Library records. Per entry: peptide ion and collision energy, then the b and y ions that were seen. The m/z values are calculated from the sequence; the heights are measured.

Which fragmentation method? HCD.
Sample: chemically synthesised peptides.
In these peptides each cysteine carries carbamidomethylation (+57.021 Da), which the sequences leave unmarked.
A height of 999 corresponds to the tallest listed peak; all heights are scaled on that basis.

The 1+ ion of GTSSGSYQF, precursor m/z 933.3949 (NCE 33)
- picco 159.08 int. 203 [b2+]
- picco 166.09 int. 145 [y1+]
- picco 246.11 int. 72 [b3+]
- picco 294.14 int. 999 [y2+]
- picco 333.14 int. 87 [b4+]
- picco 390.16 int. 159 [b5+]
- picco 457.21 int. 376 [y3+]
- picco 477.19 int. 290 [b6+]
- picco 640.26 int. 333 [b7+]
- picco 768.32 int. 261 [b8+]

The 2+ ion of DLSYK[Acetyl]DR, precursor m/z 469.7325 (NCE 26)
- picco 175.12 int. 50 [y1+]
- picco 229.12 int. 250 [b2+]
- picco 290.15 int. 50 [y2+]
- picco 312.16 int. 40 [y4++]
- picco 316.15 int. 50 [b3+]
- picco 355.68 int. 90 [y5++]
- picco 460.25 int. 240 [y3+]
- picco 623.31 int. 260 [y4+]
- picco 710.35 int. 999 [y5+]

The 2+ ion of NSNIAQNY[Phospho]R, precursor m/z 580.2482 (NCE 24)
- picco 175.12 int. 20 [y1+]
- picco 202.08 int. 310 [b2+]
- picco 316.13 int. 250 [b3+]
- picco 418.15 int. 40 [y2+]
- picco 422.69 int. 20 [y6++]
- picco 429.21 int. 220 [b4+]
- picco 479.71 int. 90 [y7++]
- picco 500.25 int. 50 [b5+]
- picco 523.23 int. 90 [y8++]
- picco 532.19 int. 160 [y3+]
- picco 628.30 int. 20 [b6+]
- picco 660.25 int. 110 [y4+]
- picco 731.29 int. 999 [y5+]
- picco 844.37 int. 230 [y6+]
- picco 958.41 int. 170 [y7+]
- picco 1045.45 int. 10 [y8+]

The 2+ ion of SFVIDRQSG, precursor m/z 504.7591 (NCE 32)
- picco 163.07 int. 30 [y2+]
- picco 235.11 int. 599 [b2+]
- picco 291.13 int. 10 [y3+]
- picco 334.18 int. 120 [b3+]
- picco 447.23 int. 160 [y4+]
- picco 562.26 int. 430 [y5+]
- picco 675.34 int. 999 [y6+]
- picco 718.39 int. 30 [b6+]
- picco 774.41 int. 979 [y7+]
- picco 846.45 int. 20 [b7+]

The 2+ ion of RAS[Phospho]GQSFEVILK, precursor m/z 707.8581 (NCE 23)
- picco 147.11 int. 519 [y1+]
- picco 228.15 int. 370 [b2+]
- picco 260.20 int. 769 [y2+]
- picco 373.28 int. 190 [y3+]
- picco 395.14 int. 170 [b3+]
- picco 472.35 int. 260 [y4+]
- picco 521.72 int. 450 [b9++]
- picco 578.26 int. 699 [b10++]
- picco 580.22 int. 160 [b5+]
- picco 634.81 int. 180 [b11++]
- picco 835.49 int. 190 [y7+]
- picco 943.37 int. 500 [b8+]
- picco 1020.57 int. 659 [y9+]
- picco 1042.44 int. 699 [b9+]
- picco 1155.52 int. 999 [b10+]
- picco 1187.57 int. 370 [y10+]
- picco 1268.60 int. 450 [b11+]

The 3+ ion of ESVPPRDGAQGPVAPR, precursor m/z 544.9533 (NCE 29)
- picco 175.12 int. 20 [y1+]
- picco 217.08 int. 40 [b2+]
- picco 270.17 int. 70 [y5++]
- picco 272.17 int. 20 [y2+]
- picco 298.68 int. 40 [y6++]
- picco 343.21 int. 50 [y3+]
- picco 442.28 int. 40 [y4+]
- picco 539.33 int. 110 [y5+]
- picco 562.30 int. 20 [y11++]
- picco 596.35 int. 150 [y6+]
- picco 610.83 int. 230 [y12++]
- picco 659.35 int. 999 [y13++]
- picco 708.89 int. 80 [y14++]
- picco 729.87 int. 10 [b15++]
- picco 752.40 int. 30 [y15++]

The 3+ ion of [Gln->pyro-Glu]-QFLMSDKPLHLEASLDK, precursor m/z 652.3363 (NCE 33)
- picco 147.11 int. 370 [y1+]
- picco 259.11 int. 60 [b2+]
- picco 262.14 int. 350 [y2+]
- picco 372.19 int. 879 [b3+]
- picco 375.22 int. 80 [y3+]
- picco 456.74 int. 280 [y8++]
- picco 462.26 int. 110 [y4+]
- picco 503.23 int. 90 [b4+]
- picco 513.28 int. 30 [y9++]
- picco 533.29 int. 220 [y5+]
- picco 561.81 int. 320 [y10++]
- picco 590.26 int. 40 [b5+]
- picco 590.79 int. 190 [b10++]
- picco 625.86 int. 440 [y11++]
- picco 647.34 int. 50 [b11++]
- picco 662.34 int. 370 [y6+]
- picco 683.37 int. 180 [y12++]
- picco 711.86 int. 90 [b12++]
- picco 726.89 int. 999 [y13++]
- picco 747.38 int. 60 [b13++]
- picco 775.42 int. 410 [y7+]
- picco 790.89 int. 50 [b14++]
- picco 792.41 int. 519 [y14++]
- picco 848.95 int. 60 [y15++]
- picco 904.95 int. 60 [b16++]
- picco 912.48 int. 150 [y8+]
- picco 922.48 int. 30 [y16++]
- picco 930.44 int. 20 [b8+]
- picco 1025.56 int. 50 [y9+]
- picco 1043.52 int. 90 [b9+]
- picco 1122.62 int. 380 [y10+]
- picco 1180.58 int. 40 [b10+]

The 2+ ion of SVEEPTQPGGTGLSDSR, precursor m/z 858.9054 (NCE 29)
- picco 187.11 int. 130 [b2+]
- picco 262.15 int. 140 [y2+]
- picco 316.15 int. 100 [b3+]
- picco 377.18 int. 10 [y3+]
- picco 445.19 int. 70 [b4+]
- picco 464.21 int. 40 [y4+]
- picco 473.73 int. 30 [y10++]
- picco 537.76 int. 10 [y11++]
- picco 634.32 int. 40 [y6+]
- picco 636.81 int. 220 [y13++]
- picco 643.29 int. 10 [b6+]
- picco 701.33 int. 30 [y14++]
- picco 735.36 int. 30 [y7+]
- picco 771.35 int. 40 [b7+]
- picco 792.38 int. 30 [y8+]
- picco 849.41 int. 50 [y9+]
- picco 946.46 int. 999 [y10+]
- picco 1074.52 int. 50 [y11+]
- picco 1175.57 int. 50 [y12+]
- picco 1272.62 int. 340 [y13+]
- picco 1401.66 int. 30 [y14+]
- picco 1530.70 int. 20 [y15+]

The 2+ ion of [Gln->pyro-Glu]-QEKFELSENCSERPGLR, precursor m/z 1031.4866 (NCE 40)
- picco 175.12 int. 619 [y1+]
- picco 241.08 int. 60 [b2+]
- picco 288.20 int. 60 [y2+]
- picco 345.22 int. 60 [y3+]
- picco 369.18 int. 200 [b3+]
- picco 442.28 int. 999 [y4+]
- picco 516.25 int. 649 [b4+]
- picco 544.77 int. 150 [y9++]
- picco 598.38 int. 140 [y5+]
- picco 609.29 int. 50 [y10++]
- picco 645.29 int. 280 [b5+]
- picco 652.80 int. 40 [y11++]
- picco 709.35 int. 200 [y12++]
- picco 758.37 int. 70 [b6+]
- picco 845.40 int. 30 [b7+]
- picco 911.45 int. 80 [y15++]
- picco 974.48 int. 50 [y8+]
- picco 1088.49 int. 60 [b9+]
- picco 1304.60 int. 50 [y11+]
- picco 1620.70 int. 40 [b13+]

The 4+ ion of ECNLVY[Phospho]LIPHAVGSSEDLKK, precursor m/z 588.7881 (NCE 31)
- picco 147.11 int. 120 [y1+]
- picco 290.08 int. 60 [b2+]
- picco 388.29 int. 60 [y3+]
- picco 404.12 int. 60 [b3+]
- picco 423.23 int. 170 [y12+++]
- picco 503.32 int. 40 [y4+]
- picco 517.21 int. 150 [b4+]
- picco 579.63 int. 50 [y15+++]
- picco 585.81 int. 180 [y11++]
- picco 612.65 int. 559 [y16+++]
- picco 634.34 int. 999 [y12++]
- picco 650.34 int. 50 [y17+++]
- picco 690.88 int. 200 [y13++]
- picco 747.42 int. 110 [y14++]
- picco 806.43 int. 50 [y7+]
- picco 863.45 int. 170 [y8+]
- picco 868.93 int. 210 [y15++]
- picco 918.47 int. 70 [y16++]
- picco 962.52 int. 120 [y9+]
- picco 1033.55 int. 190 [y10+]
- picco 1267.66 int. 60 [y12+]

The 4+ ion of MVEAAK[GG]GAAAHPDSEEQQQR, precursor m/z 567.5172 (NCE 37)
- picco 175.12 int. 200 [y1+]
- picco 231.12 int. 240 [b2+]
- picco 303.18 int. 130 [y2+]
- picco 360.16 int. 120 [b3+]
- picco 431.24 int. 170 [y3+]
- picco 502.23 int. 60 [b5+]
- picco 558.75 int. 200 [y9++]
- picco 559.29 int. 180 [y4+]
- picco 570.26 int. 50 [b16+++]
- picco 627.28 int. 100 [y10++]
- picco 688.34 int. 130 [y5+]
- picco 698.32 int. 70 [y12++]
- picco 762.35 int. 519 [y14++]
- picco 817.38 int. 60 [y6+]
- picco 883.41 int. 100 [y15++]
- picco 904.41 int. 260 [y7+]
- picco 954.45 int. 90 [y17++]
- picco 1019.44 int. 170 [y8+]
- picco 1116.49 int. 999 [y9+]
- picco 1253.55 int. 90 [y10+]

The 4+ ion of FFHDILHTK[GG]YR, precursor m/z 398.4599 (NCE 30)
- picco 175.12 int. 190 [y1+]
- picco 216.61 int. 60 [b3++]
- picco 274.12 int. 50 [b4++]
- picco 295.14 int. 60 [b2+]
- picco 338.18 int. 460 [y2+]
- picco 341.19 int. 100 [y4++]
- picco 387.20 int. 20 [b6++]
- picco 409.72 int. 430 [y5++]
- picco 432.20 int. 130 [b3+]
- picco 432.90 int. 999 [y9+++]
- picco 455.73 int. 40 [b7++]
- picco 466.26 int. 240 [y6++]
- picco 481.92 int. 400 [y10+++]
- picco 506.26 int. 100 [b8++]
- picco 522.80 int. 70 [y7++]
- picco 547.23 int. 220 [b4+]
- picco 580.32 int. 829 [y3+]
- picco 627.32 int. 60 [b9++]
- picco 648.84 int. 180 [y9++]
- picco 660.31 int. 110 [b5+]
- picco 681.37 int. 789 [y4+]
- picco 773.40 int. 90 [b6+]
- picco 818.43 int. 260 [y5+]
- picco 931.51 int. 80 [y6+]
- picco 1044.59 int. 30 [y7+]

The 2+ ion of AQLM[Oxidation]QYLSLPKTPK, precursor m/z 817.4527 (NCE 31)
- picco 147.11 int. 290 [y1+]
- picco 200.10 int. 739 [b2+]
- picco 244.17 int. 649 [y2+]
- picco 313.19 int. 410 [b3+]
- picco 345.21 int. 200 [y3+]
- picco 460.22 int. 190 [b4+]
- picco 570.36 int. 999 [y5+]
- picco 661.36 int. 260 [y11++]
- picco 683.45 int. 200 [y6+]
- picco 717.90 int. 270 [y12++]
- picco 751.34 int. 150 [b6+]
- picco 770.48 int. 400 [y7+]
- picco 864.43 int. 160 [b7+]
- picco 883.56 int. 470 [y8+]
- picco 1174.68 int. 430 [y10+]
- picco 1321.72 int. 140 [y11+]
- picco 1390.74 int. 150 [b12+]
- picco 1434.80 int. 150 [y12+]

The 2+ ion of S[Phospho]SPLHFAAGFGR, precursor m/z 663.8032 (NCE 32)
- picco 175.12 int. 70 [y1+]
- picco 232.14 int. 40 [y2+]
- picco 352.09 int. 10 [b3+]
- picco 379.21 int. 20 [y3+]
- picco 431.72 int. 480 [y8++]
- picco 436.23 int. 130 [y4+]
- picco 488.26 int. 40 [y9++]
- picco 507.27 int. 200 [y5+]
- picco 536.79 int. 320 [y10++]
- picco 578.30 int. 609 [y6+]
- picco 580.30 int. 110 [y11++]
- picco 602.23 int. 20 [b5+]
- picco 725.37 int. 999 [y7+]
- picco 862.43 int. 490 [y8+]
- picco 975.52 int. 440 [y9+]
- picco 1072.57 int. 40 [y10+]